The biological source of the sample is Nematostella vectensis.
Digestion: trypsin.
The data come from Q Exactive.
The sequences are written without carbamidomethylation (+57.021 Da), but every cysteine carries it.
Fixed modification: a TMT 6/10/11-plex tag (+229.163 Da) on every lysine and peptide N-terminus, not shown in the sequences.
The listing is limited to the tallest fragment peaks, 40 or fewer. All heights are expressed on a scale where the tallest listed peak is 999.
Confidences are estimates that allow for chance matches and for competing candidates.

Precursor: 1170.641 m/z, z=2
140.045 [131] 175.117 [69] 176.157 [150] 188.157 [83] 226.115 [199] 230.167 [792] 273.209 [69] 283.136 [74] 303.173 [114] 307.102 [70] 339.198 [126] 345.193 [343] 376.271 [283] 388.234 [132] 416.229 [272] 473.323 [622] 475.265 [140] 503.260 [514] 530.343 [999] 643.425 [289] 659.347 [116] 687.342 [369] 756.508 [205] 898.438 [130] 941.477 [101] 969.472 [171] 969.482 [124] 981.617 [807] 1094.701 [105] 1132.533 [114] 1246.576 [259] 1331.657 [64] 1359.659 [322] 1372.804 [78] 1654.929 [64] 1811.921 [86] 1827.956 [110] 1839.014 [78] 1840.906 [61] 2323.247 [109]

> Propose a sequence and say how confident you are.
1. DASPSPNAYNLPQLLGPK (very high)

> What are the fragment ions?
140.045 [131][unassigned] 175.117 [69][unassigned] 176.157 [150][unassigned] 188.157 [83][unassigned] 226.115 [199][int(PQ)] 230.167 [792][cleaved tag] 273.209 [69][unassigned] 283.136 [74][int(PNA)] 303.173 [114][unassigned] 307.102 [70][unassigned] 339.198 [126][int(LPQ)] 345.193 [343][b1] 376.271 [283][y1] 388.234 [132][a2] 416.229 [272][b2] 473.323 [622][y2] 475.265 [140][a3] 503.260 [514][b3] 530.343 [999][y3] 643.425 [289][y4] 659.347 [116][a5] 687.342 [369][b5] 756.508 [205][y5] 898.438 [130][b7] 941.477 [101][a8] 969.472 [171][b8] 969.482 [124][unassigned] 981.617 [807][y7] 1094.701 [105][y8] 1132.533 [114][b9] 1246.576 [259][b10] 1331.657 [64][a11] 1359.659 [322][b11] 1372.804 [78][unassigned] 1654.929 [64][unassigned] 1811.921 [86][unassigned] 1827.956 [110][unassigned] 1839.014 [78][unassigned] 1840.906 [61][unassigned] 2323.247 [109][unassigned]

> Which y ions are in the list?
y1, y2, y3, y4, y5, y7 and y8.

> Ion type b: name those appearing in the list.
b1, b2, b3, b5, b7, b8, b9, b10 and b11.

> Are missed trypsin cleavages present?
No, none.

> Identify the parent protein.
Uncharacterized protein (NEMVEDRAFT_v1g243823, A7S9T2), residues 134 to 151.